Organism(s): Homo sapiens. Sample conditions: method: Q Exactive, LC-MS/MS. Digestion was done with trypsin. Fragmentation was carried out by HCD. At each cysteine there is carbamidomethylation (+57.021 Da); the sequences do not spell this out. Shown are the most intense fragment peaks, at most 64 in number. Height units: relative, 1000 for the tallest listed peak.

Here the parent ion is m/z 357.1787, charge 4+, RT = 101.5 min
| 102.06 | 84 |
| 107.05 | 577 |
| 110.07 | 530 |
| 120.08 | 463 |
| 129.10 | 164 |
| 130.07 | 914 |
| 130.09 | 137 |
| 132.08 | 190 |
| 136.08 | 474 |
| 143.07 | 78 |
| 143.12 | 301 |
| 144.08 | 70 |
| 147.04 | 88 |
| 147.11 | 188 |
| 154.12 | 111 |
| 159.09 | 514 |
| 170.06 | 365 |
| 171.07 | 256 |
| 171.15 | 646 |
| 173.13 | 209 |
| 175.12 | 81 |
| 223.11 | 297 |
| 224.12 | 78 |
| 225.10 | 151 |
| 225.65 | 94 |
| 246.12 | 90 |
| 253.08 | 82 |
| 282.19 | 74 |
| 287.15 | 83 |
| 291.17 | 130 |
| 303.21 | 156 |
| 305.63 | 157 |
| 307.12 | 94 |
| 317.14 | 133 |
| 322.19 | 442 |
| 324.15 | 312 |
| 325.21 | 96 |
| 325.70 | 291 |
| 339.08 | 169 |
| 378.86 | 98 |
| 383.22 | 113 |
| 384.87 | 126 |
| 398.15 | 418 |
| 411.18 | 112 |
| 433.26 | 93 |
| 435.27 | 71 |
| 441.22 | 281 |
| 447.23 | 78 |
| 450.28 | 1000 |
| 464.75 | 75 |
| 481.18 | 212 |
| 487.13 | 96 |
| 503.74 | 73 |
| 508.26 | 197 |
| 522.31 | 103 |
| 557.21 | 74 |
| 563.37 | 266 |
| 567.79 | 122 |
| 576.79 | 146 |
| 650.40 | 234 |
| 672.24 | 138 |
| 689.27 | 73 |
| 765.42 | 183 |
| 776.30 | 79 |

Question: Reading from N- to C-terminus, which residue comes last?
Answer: It is lysine (K).

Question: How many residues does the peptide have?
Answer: Its length is 11 residues.

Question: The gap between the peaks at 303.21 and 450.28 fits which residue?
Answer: Gap 147.07: phenylalanine (F), residue mass 147.07.

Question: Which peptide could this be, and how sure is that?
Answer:
1. SWHSYDSLFRK, 99%

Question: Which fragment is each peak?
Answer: 110.07 is Imm-H; 120.08 is Imm-F; 129.10 is y1-H2O; 130.09 is y1-NH3; 136.08 is Imm-Y; 147.11 is y1; 159.09 is Imm-W; 225.10 is int HS; 225.65 is y3++; 246.12 is a2; 282.19 is y4++; 303.21 is y2; 324.15 is int WH; 325.70 is y5++; 383.22 is y6++; 384.87 is y9+++; 411.18 is b3; 433.26 is y3-NH3; 450.28 is y3; 464.75 is y7++; 508.26 is y8++; 563.37 is y4; 567.79 is y9-H2O++; 576.79 is y9++; 650.40 is y5; 765.42 is y6; 776.30 is b6